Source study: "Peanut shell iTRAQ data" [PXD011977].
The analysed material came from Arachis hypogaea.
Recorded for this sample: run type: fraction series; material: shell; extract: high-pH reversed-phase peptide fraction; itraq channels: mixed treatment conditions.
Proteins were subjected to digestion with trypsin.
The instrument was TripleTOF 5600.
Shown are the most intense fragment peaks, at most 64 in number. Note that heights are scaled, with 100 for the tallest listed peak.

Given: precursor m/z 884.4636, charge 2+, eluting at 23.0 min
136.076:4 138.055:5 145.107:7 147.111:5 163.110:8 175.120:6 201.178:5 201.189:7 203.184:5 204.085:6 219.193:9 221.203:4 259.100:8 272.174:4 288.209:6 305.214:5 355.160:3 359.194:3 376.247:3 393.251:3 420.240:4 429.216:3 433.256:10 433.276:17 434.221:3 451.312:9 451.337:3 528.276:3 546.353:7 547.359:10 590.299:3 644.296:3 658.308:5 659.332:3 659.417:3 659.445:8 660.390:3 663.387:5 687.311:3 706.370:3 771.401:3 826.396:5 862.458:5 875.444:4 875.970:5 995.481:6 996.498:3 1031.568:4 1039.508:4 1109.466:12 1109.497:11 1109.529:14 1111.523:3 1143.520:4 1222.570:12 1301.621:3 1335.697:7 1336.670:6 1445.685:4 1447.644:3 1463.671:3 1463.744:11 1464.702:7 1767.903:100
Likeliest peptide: (+304.21)-QLLPGEYTQMAGR
Certainty: very high
Close rivals: nothing close
Calculated monoisotopic mass: 1766.9292 Da | Precursor mass error: -9.4 ppm | Intensity explained: 18% | Observed mass: 1766.913 Da | Order not fixed by the main ion series: P4-E6, Y7-Q9, M10-G12
Annotated peaks: y1 = 175.120; y4 = 434.221; y7 = 826.396; y10 = 1109.497; y12 = 1335.697; b1 = 433.276; b2 = 546.353; b3 = 659.445; y12-H2O++ = 659.332; p-NH3++ = 875.970; immonium Y = 136.076; tag ion = 305.214